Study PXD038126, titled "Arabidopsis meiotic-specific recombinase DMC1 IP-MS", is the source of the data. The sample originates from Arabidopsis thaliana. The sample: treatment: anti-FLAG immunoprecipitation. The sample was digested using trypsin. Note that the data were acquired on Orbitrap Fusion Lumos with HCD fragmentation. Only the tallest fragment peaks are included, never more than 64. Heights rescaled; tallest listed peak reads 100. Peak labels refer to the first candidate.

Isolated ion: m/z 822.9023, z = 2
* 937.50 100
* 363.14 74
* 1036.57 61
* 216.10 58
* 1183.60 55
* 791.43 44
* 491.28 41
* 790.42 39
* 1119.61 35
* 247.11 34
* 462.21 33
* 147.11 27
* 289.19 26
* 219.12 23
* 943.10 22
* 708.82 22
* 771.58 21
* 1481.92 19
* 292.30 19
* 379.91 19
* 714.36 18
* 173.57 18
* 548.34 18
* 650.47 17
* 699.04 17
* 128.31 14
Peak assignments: 147.11 = y1+ | 289.19 = y3+ | 491.28 = y5+ | 790.42 = y8+ | 937.50 = y9+ | 1036.57 = y10+ | 1183.60 = y11+ | 216.10 = b2+ | 363.14 = b3+ | 462.21 = b4+ | 1119.61 = y11-CH4SO+ | 219.12 = internal M[+15.9949]V-CO | 247.11 = internal M[+15.9949]V
Candidate: TNM[+15.9949]VM[+15.9949]VFGEITTAAK - almost certain, 99%
Modified residues: oxidation on M3 and oxidation on M5
Molecular formula: C70H117N17O24S2
Calculated monoisotopic mass: 1643.7899 Da
Intensity explained: 69%
Cleavages seen: 9 of 14
From protein: S-adenosylmethionine synthase 3 (METK3, Q9SJL8)
Residues: 48-62
Taxon: Arabidopsis thaliana
Order not shown by the fragments: T1-N2, G8-I10